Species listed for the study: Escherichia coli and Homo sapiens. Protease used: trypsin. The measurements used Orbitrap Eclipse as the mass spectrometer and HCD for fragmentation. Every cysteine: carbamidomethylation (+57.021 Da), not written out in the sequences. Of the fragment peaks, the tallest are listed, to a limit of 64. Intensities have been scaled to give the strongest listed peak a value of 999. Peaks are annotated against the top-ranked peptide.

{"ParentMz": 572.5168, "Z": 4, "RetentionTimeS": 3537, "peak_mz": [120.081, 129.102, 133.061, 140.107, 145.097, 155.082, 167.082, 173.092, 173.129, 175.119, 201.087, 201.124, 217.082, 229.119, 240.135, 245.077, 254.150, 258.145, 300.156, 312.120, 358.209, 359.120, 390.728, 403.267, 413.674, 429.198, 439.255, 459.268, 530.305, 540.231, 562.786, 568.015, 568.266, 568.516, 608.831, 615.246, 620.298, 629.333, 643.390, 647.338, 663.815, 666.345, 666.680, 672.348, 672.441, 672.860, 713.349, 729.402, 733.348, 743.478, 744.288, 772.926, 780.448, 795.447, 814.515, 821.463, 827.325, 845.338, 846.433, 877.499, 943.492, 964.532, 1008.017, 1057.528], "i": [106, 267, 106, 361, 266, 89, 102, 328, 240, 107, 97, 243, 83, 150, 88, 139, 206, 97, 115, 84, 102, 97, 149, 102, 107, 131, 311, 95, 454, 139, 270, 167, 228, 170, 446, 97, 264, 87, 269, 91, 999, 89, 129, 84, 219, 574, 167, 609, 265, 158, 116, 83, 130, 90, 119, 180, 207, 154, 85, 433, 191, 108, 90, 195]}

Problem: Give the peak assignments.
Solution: 175.119 [y1 +R], 459.268 [y4 +NIG], 530.305 [y5 +A], 643.390 [y6 +I], 780.448 [y7 +H], 390.728 [y7++], 877.499 [y8 +P], 439.255 [y8++], 964.532 [y9 +S], 562.786 [y10++ +C], 620.298 [y11++ +D], 663.815 [y12++ +S], 713.349 [y13++ +V], 615.246 [b5-NH3], 744.288 [b6-NH3], 845.338 [b7-NH3], 568.015 [prec-H2O++++], 568.266 [prec-NH3++++], 568.516 [prec-NH3++++ M+1]

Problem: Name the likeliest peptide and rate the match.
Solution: QMEKDETVSDCSPHIANIGR
Conf.: confident
Alternative assignments: none

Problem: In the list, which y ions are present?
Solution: y1, y4, y5, y6, y7, y8, y9, y10, y11, y12 and y13.

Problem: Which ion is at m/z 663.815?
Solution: For m/z 663.815, the assignment is y12++: the last 12 residues (SDCSPHIANIGR), charge 2+.

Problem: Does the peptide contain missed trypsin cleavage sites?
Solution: Yes, 1: after K4.

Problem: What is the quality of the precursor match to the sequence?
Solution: The calculated m/z is 572.5165, so the error is +0.5 ppm.